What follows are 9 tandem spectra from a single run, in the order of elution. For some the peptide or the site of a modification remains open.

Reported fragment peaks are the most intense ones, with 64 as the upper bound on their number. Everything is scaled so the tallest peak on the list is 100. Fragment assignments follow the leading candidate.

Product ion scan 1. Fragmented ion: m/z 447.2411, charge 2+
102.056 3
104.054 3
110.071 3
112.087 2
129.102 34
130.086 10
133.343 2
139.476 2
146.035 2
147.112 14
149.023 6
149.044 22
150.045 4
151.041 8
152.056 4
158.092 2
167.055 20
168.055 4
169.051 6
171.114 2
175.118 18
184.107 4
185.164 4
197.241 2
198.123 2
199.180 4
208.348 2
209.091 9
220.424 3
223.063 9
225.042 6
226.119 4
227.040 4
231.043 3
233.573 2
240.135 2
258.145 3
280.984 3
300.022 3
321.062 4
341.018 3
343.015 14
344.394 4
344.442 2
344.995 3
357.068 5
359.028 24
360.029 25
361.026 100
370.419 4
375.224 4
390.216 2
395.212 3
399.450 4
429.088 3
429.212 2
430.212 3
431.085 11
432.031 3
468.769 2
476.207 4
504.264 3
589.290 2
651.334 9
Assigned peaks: 102.056 = imm(E) | 129.102 = y1-H2O | 130.086 = y1-NH3 | 147.112 = y1 | 226.119 = b2-NH3 | 258.145 = y2-H2O | 375.224 = y3 | 390.216 = b3 | 504.264 = y4 | 651.334 = y5
Suggested sequence: NKFEVEK (confidence 70%); alternatively none of these (confidence 30%)
Observed mass: 892.468 Da

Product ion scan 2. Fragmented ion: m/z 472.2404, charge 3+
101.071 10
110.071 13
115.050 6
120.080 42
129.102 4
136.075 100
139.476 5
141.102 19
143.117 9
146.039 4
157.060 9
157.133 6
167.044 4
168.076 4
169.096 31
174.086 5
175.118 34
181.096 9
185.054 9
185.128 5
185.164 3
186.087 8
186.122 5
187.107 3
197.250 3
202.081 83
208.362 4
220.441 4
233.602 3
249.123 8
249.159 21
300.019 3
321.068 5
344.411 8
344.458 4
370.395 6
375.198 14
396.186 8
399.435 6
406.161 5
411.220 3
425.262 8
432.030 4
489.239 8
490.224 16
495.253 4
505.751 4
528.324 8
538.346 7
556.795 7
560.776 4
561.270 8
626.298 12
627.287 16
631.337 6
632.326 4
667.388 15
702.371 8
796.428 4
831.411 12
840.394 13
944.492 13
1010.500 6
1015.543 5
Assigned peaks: 101.071 = imm(Q) | 110.071 = imm(H) | 136.075 = imm(Y) | 175.118 = y1 | 249.159 = a2 | 375.198 = y3 | 490.224 = y4 | 505.751 = y9^2+ | 560.776 = y10-H2O^2+ | 561.270 = y10-NH3^2+ | 627.287 = y5 | 840.394 = y7 | 1010.500 = y9
Suggested sequence: LYQGINVHN[Deamidated]AER (confidence 55%); alternatively LYQGIN[Deamidated]VHNAER (confidence 40%)
The site of the modification is ambiguous.
Observed mass: 1413.699 Da

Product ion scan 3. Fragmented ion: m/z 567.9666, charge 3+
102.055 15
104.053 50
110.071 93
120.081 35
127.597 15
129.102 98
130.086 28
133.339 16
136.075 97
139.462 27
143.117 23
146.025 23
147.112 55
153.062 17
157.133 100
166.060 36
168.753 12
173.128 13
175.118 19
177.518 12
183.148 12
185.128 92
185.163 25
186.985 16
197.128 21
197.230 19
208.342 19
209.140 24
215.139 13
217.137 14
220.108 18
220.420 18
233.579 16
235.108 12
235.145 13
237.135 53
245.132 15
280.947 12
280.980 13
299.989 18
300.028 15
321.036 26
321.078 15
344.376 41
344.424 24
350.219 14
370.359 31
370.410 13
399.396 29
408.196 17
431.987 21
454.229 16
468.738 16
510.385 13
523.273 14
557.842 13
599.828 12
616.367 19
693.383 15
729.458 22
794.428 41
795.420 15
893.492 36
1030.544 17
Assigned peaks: 104.053 = imm(M) | 110.071 = imm(H) | 157.133 = a2 | 185.128 = b2 | 523.273 = y4 | 599.828 = y11^2+ | 693.383 = y6 | 794.428 = y7 | 893.492 = y8 | 1030.544 = y9
Suggested sequence: IAMTSPAHVTGINRPH (confidence 90%)
Modified residues: none | Elemental formula: C73H120N24O21S | Share of listed intensity explained: 27% | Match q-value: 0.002 | Observed mass: 1700.878 Da

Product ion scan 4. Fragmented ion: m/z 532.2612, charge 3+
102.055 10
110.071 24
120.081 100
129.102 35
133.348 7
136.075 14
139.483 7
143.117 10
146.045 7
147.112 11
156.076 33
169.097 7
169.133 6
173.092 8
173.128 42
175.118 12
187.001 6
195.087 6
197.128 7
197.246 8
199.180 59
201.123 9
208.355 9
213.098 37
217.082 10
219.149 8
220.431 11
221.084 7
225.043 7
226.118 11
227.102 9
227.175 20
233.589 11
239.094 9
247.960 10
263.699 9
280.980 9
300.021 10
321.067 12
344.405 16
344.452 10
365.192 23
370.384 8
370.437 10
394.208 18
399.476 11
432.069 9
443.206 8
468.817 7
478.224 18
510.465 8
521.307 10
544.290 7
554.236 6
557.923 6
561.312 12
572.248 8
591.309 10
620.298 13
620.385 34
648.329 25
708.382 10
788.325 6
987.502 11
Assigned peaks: 102.055 = imm(E) | 110.071 = imm(H) | 120.081 = imm(F) | 156.076 = y1 | 195.087 = y2-H2O | 213.098 = y2 | 365.192 = b3 | 443.206 = y4 | 544.290 = b5-NH3 | 554.236 = y5-H2O | 561.312 = b5 | 572.248 = y5 | 708.382 = b6 | 788.325 = y7
Suggested sequence: QHVPVFVTDEMVGH (confidence 99%)
Modified residues: none | Elemental formula: C71H107N19O21S | Share of listed intensity explained: 31% | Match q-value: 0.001 | Observed mass: 1593.762 Da

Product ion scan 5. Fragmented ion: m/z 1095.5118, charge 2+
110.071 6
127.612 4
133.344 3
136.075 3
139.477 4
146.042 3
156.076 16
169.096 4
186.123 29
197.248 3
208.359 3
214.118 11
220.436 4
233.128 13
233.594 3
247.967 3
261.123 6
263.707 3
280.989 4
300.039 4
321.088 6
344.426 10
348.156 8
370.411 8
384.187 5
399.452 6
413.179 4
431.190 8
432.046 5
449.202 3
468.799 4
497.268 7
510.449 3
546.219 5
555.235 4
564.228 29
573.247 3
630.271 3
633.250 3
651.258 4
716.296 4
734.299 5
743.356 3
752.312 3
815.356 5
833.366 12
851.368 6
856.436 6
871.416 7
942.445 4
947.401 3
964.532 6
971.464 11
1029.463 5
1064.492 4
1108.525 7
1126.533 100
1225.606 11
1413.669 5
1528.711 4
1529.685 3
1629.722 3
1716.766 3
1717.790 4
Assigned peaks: 110.071 = imm(H) | 136.075 = imm(Y) | 156.076 = y1 | 186.123 = a2 | 214.118 = b2 | 233.128 = int. PY-CO | 261.123 = int. PY | 348.156 = int. PYS | 384.187 = y3 | 449.202 = int. PYST | 497.268 = y4 | 564.228 = int. PYSTD | 651.258 = int. PYSTDS | 871.416 = y8 | 942.445 = y9 | 947.401 = b9-H2O | 1064.492 = b10 | 1108.525 = y11-H2O | 1126.533 = y11 | 1225.606 = y12 | 1413.669 = y14 | 1528.711 = y15 | 1716.766 = y17
Suggested sequence: NVPYSTDSTVPSASASELIDH (confidence 99%)
Modified residues: none | Elemental formula: C93H144N24O37 | Share of listed intensity explained: 60% | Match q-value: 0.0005 | Observed mass: 2189.009 Da

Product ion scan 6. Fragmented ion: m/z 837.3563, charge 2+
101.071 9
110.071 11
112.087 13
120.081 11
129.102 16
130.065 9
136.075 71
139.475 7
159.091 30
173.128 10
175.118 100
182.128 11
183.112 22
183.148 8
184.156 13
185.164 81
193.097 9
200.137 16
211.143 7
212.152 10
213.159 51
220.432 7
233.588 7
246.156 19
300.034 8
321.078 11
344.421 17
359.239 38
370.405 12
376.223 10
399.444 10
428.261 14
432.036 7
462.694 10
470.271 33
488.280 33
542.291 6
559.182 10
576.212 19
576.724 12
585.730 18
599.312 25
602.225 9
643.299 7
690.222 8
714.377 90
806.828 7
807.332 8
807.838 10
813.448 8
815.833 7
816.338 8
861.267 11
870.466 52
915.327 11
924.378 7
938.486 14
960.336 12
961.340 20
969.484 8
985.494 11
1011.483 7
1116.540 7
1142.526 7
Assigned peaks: 112.087 = imm(R-NH3) | 136.075 = imm(Y) | 175.118 = y1 | 185.164 = a2 | 213.159 = b2 | 246.156 = y2 | 359.239 = y3 | 376.223 = b3 | 470.271 = y4-H2O | 488.280 = y4 | 599.312 = y5-H2O | 714.377 = y6 | 813.448 = y7 | 861.267 = b7 | 870.466 = y8 | 960.336 = b8 | 985.494 = y9 | 1116.540 = y10
Suggested sequence: VLYEMDGVPEELAR with an iron(III) ion in place of three protons (+52.911 Da); the site is not settled (confidence 90%)
Observed mass: 1672.698 Da

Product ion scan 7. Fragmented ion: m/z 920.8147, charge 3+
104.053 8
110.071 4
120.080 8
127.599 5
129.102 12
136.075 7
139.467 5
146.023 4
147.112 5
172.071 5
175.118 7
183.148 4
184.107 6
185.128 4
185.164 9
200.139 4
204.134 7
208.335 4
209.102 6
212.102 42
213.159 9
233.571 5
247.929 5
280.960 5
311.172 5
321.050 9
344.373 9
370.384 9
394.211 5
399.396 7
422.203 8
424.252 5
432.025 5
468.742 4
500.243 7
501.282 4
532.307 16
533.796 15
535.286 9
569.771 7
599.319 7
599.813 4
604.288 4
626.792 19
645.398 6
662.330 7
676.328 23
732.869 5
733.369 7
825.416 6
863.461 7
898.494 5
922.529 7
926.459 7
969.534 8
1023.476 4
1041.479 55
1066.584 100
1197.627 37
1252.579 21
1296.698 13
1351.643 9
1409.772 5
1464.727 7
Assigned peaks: 104.053 = imm(M) | 129.102 = y1-H2O | 147.112 = y1 | 184.107 = int. PN-CO | 185.164 = int. VL-CO | 204.134 = y2 | 212.102 = int. PN | 213.159 = int. VL | 311.172 = int. PNV | 422.203 = int. PAD[Dehydrated]GV | 424.252 = int. PNVL | 500.243 = b4 | 532.307 = y5 | 533.796 = y11^2+ | 535.286 = int. PAD[Dehydrated]GVI | 569.771 = b10^2+ | 599.319 = y12^2+ | 626.792 = b11^2+ | 645.398 = y6 | 676.328 = b12^2+ | 732.869 = b13^2+ | 733.369 = b13^2+ isotope | 825.416 = b7 | 898.494 = y9 | 926.459 = b8 | 969.534 = y10 | 1023.476 = b9-H2O | 1041.479 = b9 | 1066.584 = y11 | 1197.627 = y12 | 1252.579 = b11 | 1296.698 = y13 | 1351.643 = b12 | 1409.772 = y14 | 1464.727 = b13
Suggested sequence: DEVRPIDTDPNVLVMPAD[Dehydrated]GVISQLGK (confidence 85%); alternatively none of these (confidence 15%)
Modified residues: dehydration on D18 | Elemental formula: C120H198N32O40S | Share of listed intensity explained: 76% | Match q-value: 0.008 | Observed mass: 2759.422 Da

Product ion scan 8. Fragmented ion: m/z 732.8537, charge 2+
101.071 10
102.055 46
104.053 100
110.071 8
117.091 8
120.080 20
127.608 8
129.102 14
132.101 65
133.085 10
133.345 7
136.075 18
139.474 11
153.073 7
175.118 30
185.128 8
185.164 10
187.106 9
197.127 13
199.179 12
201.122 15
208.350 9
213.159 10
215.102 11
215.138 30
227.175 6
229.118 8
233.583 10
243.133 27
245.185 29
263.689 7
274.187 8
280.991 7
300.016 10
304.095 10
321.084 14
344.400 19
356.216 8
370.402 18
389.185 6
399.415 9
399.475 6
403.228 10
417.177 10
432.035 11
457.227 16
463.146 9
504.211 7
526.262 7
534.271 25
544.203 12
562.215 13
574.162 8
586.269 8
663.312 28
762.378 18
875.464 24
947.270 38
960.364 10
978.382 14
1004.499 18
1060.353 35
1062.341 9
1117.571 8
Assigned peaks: 102.055 = imm(E) | 104.053 = imm(M) | 132.101 = y1 | 227.175 = y2-H2O | 245.185 = y2 | 304.095 = b3 | 356.216 = y3-H2O | 389.185 = a4 | 417.177 = b4 | 457.227 = int. EDVL | 463.146 = int. SMED | 504.211 = b5 | 960.364 = b9-H2O | 978.382 = b9
Suggested sequence: GDMLSMEDVLEIL (confidence 99%)
Modified residues: none | Elemental formula: C62H105N13O23S2 | Share of listed intensity explained: 33% | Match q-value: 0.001 | Observed mass: 1463.693 Da

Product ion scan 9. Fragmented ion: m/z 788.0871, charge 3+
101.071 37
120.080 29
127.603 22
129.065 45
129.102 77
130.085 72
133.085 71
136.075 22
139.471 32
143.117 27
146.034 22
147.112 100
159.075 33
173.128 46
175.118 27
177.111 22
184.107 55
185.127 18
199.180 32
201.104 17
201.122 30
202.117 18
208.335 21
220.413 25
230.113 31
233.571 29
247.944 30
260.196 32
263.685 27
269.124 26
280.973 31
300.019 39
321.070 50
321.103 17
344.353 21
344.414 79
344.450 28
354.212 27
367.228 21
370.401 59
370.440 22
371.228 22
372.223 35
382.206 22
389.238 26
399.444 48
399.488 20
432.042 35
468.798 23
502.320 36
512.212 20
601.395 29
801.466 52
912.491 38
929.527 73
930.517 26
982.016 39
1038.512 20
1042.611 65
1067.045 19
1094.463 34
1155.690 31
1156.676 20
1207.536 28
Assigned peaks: 101.071 = a2 | 129.065 = b2 | 129.102 = y1-H2O | 130.085 = y1-NH3 | 147.112 = y1 | 202.117 = a3 | 230.113 = b3 | 260.196 = y2 | 269.124 = b4-H2O | 371.228 = y3-H2O | 382.206 = b5-H2O | 389.238 = y3 | 502.320 = y4 | 601.395 = y5 | 801.466 = y7 | 912.491 = y8-NH3 | 929.527 = y8 | 982.016 = y17^2+ | 1042.611 = y9 | 1094.463 = b11 | 1155.690 = y10 | 1207.536 = b12
Suggested sequence: AGTGIDELLDAILLQAEVLELK with a calcium ion in place of two protons (+37.947 Da) (unlocalised) (confidence 90%)
Observed mass: 2361.239 Da

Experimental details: Sample conditions: material: cell-free expression reaction (PURE system); time: 16 h at 37 °C; extract: tryptic digest. Protein cleavage by trypsin. Source instrument: Q Exactive.